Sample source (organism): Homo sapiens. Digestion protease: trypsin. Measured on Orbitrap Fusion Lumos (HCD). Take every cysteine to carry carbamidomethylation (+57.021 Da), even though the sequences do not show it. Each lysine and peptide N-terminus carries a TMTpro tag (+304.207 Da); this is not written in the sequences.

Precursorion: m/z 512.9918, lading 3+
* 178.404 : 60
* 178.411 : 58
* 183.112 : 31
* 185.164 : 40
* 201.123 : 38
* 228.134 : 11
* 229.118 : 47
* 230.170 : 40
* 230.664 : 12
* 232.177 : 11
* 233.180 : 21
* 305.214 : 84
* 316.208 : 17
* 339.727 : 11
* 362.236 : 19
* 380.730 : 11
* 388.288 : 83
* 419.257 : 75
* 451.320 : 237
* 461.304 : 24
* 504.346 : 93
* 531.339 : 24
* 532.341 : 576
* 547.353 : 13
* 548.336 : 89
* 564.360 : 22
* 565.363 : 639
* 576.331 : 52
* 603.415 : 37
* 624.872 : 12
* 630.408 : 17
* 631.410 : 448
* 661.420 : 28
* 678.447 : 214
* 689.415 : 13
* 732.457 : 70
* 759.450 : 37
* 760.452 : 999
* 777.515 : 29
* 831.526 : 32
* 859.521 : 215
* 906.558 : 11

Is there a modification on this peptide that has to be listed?
Negative.

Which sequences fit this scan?
GGLVEVINK (confidence 99%)

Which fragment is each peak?
y1 = 451.32 | y2 = 565.36 | y3 = 678.45 | y3²⁺ = 339.73 | y4 = 777.52 | y5 = 906.56 | b1 = 362.24 | b2 = 419.26 | b3 = 532.34 | b4 = 631.41 | b5 = 760.45 | b6 = 859.52 | y2-H2O = 547.35 | y2-NH3 = 548.34 | y3-NH3 = 661.42 | a3 = 504.35 | a4 = 603.42 | a5 = 732.46 | a6 = 831.53 | internal VE-CO = 201.12 | internal IN = 228.13 | internal VE = 229.12 | whole tag = 305.21

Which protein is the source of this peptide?
AT-rich interactive domain-containing protein 3A (ARID3A, Q99856), residues 283 to 291.

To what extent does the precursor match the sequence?
Referenced to the computed m/z of 512.9917, the error is +0.2 ppm.

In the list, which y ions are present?
y1, y2, y3, y4 and y5.

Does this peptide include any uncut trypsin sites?
No missed sites.